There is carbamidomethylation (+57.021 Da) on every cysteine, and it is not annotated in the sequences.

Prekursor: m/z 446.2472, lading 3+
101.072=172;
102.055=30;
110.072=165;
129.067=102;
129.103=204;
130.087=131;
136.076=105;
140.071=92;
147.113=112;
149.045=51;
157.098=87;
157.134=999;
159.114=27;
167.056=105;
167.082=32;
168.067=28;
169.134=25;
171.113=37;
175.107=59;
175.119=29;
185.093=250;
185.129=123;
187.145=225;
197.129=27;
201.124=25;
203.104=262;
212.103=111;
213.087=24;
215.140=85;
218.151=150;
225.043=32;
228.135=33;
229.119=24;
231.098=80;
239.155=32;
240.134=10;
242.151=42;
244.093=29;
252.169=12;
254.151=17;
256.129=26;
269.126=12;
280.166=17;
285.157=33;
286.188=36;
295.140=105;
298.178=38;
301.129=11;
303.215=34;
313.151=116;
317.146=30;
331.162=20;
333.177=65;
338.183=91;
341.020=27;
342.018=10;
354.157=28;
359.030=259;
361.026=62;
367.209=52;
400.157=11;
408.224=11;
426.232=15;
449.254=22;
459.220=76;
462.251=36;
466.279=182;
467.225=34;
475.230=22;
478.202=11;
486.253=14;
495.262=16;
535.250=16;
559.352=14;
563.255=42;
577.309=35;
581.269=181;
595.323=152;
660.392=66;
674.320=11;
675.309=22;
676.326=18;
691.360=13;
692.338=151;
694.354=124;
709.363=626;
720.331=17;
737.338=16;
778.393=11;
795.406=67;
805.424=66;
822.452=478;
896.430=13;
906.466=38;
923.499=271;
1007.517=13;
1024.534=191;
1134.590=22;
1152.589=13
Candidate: AIGATTLNEYRK - 99%
Elemental formula: C58H97N17O19
Share of listed intensity explained: 65%
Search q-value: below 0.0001
Explained peaks:
101.072  internal-GA-28
102.055  immonium E
129.067  internal-GA
129.103  y1-18
130.087  y1-17
136.076  immonium Y
147.113  y1
157.134  a2
171.113  internal-IG
175.107  internal-TT-28
185.093  internal-TT-18
185.129  b2
187.145  internal-TL-28
197.129  internal-TL-18
203.104  internal-TT
215.140  internal-TL
228.135  internal-LN
242.151  b3
244.093  internal-NE
286.188  y2-17
303.215  y2
331.162  internal-GATT
449.254  y3-17
462.251  y7^2+
466.279  y3
563.255  internal-NEYR
577.309  y4-18
595.323  y4
691.360  y5-18
692.338  y5-17
709.363  y5
805.424  y6-17
822.452  y6
906.466  y7-17
923.499  y7
1007.517  y8-17
1024.534  y8
1134.590  y10-18

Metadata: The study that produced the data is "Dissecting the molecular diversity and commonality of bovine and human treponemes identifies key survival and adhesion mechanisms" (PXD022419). The protein sample was treated with trypsin for digestion. Instrument = Q Exactive.